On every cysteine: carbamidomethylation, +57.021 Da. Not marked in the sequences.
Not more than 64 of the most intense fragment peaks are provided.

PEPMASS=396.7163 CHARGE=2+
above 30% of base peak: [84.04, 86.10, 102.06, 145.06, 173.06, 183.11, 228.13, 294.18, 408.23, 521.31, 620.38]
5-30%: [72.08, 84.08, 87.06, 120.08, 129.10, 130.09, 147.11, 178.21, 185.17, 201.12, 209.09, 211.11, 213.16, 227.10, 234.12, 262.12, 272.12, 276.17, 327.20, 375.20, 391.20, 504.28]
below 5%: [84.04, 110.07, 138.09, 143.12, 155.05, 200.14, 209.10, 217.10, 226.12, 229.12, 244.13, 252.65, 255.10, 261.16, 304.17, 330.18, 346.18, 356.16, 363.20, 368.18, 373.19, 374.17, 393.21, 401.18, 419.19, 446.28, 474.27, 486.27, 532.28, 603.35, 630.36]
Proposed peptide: N[+0.9840]GVFNIK
Confidence: 0.98
Alternatives: -
Modifications: deamidation on N1 | Elemental formula: C36H57N9O11 | Precursor error: +0.4 ppm | Cleavages seen: 4 of 6 | Precursor neutral mass: 791.418 Da | Stretches of unproven order: N1-G2, N5-I6
Labelled peaks: 147.11 = y1, 521.31 = y4, 261.16 = y4++, 620.38 = y5, 173.06 = b2, 272.12 = b3, 419.19 = b4, 129.10 = y1-H2O, 130.09 = y1-NH3, 504.28 = y4-NH3, 252.65 = y4-NH3++, 603.35 = y5-NH3, 155.05 = b2-H2O, 255.10 = b3-NH3, 401.18 = b4-H2O, 145.06 = a2, 244.13 = a3, 391.20 = a4, 200.14 = internal-NI-CO, 228.13 = internal-NI, 234.12 = internal-FN-CO, 262.12 = internal-FN, 304.17 = internal-GVF, 375.20 = internal-FNI, 474.27 = internal-VFNI, 72.08 = Imm-V, 84.08 = Imm-K-NH3, 86.10 = Imm-L/I, 87.06 = Imm-N, 120.08 = Imm-F

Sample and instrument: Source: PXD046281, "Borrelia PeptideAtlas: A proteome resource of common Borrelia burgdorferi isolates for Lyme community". The analysed material came from Borreliella burgdorferi. Sample details: run type: fraction series; strain: B31-5A4; extract: total proteome, high pH reversed-phase fractionation; fraction: fraction 10.